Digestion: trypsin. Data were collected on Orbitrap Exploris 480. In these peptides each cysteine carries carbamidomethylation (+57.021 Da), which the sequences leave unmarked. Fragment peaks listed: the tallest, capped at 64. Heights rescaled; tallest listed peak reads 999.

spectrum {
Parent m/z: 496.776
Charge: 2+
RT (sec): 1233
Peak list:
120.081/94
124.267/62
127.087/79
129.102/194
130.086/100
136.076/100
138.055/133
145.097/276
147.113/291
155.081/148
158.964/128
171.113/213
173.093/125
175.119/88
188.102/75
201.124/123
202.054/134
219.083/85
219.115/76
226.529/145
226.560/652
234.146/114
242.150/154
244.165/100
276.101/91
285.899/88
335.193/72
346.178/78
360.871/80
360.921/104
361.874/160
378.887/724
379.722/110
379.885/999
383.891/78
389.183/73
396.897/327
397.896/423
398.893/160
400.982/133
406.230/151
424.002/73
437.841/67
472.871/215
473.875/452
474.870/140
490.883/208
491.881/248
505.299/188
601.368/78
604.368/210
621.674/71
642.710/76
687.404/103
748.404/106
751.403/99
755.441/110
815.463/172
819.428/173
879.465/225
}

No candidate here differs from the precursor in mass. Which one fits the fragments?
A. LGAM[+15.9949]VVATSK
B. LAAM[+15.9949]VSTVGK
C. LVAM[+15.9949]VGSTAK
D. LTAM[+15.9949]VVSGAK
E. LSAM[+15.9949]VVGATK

Answer: A, LGAM[+15.9949]VVATSK.

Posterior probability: 0.99
Annotation:
y1 147.113
y2 234.146
y3 335.193
y4 406.230
y5 505.299
y6 604.368
y7 751.403
y9 879.465
b2 171.113
b3 242.150
b4 389.183
y1-H2O 129.102
y1-NH3 130.086
y7-CH4SO 687.404
y9-CH4SO 815.463